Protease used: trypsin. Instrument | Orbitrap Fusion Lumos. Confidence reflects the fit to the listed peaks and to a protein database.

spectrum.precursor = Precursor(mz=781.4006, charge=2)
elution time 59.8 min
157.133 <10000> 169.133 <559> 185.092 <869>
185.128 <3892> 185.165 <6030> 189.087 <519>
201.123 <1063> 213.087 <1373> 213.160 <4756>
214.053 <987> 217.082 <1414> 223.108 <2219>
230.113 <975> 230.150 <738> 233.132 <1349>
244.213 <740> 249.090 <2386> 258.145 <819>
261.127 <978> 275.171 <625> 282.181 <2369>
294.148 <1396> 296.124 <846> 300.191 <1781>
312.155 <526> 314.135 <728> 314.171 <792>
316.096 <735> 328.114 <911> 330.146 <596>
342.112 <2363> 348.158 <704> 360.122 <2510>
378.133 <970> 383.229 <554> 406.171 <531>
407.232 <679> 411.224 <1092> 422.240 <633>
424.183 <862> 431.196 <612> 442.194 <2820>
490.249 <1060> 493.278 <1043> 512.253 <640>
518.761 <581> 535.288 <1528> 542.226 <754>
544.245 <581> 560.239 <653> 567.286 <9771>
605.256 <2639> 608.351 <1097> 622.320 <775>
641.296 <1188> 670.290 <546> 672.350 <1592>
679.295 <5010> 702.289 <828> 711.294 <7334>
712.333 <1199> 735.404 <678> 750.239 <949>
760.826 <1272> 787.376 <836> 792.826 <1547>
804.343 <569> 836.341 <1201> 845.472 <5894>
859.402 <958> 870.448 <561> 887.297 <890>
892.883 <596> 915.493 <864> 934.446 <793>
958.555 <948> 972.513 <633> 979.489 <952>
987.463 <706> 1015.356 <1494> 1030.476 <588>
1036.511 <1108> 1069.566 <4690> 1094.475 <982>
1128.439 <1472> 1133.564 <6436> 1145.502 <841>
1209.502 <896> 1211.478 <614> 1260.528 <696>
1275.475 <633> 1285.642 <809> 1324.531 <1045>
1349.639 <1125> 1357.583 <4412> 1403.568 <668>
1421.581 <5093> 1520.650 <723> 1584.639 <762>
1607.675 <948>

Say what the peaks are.
275.17 y2 +QK; 422.24 y3 +F; 493.28 y4 +A; 622.32 y5 +E; 735.40 y6 +L; 979.49 y8 +PM[Oxidation]; 490.25 y8(2+); 1036.51 y9 +G; 518.76 y9(2+); 1133.56 y10 +P; 567.29 y10(2+); 1349.64 y12 +SE; 213.16 b2 +VL; 300.19 b3 +S; 258.15 y2-NH3; 915.49 y8-CH4SO; 972.51 y9-CH4SO; 1069.57 y10-CH4SO; 535.29 y10-CH4SO(2+); 1285.64 y12-CH4SO; 282.18 b3-H2O; 411.22 b4-H2O; 185.17 a2; 296.12 int. SEP-H2O; 314.14 int. SEP; 314.17 int. LEA; 330.15 int. EAF-H2O; 348.16 int. EAF; 512.25 int. PGPM[Oxidation]L; 641.30 int. PGPM[Oxidation]LE

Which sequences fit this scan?
VLSEPGPM[Oxidation]LEAFQK [high, 99%]

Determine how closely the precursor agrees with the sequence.
The calculated m/z comes out at 781.4002, for an error of +0.6 ppm.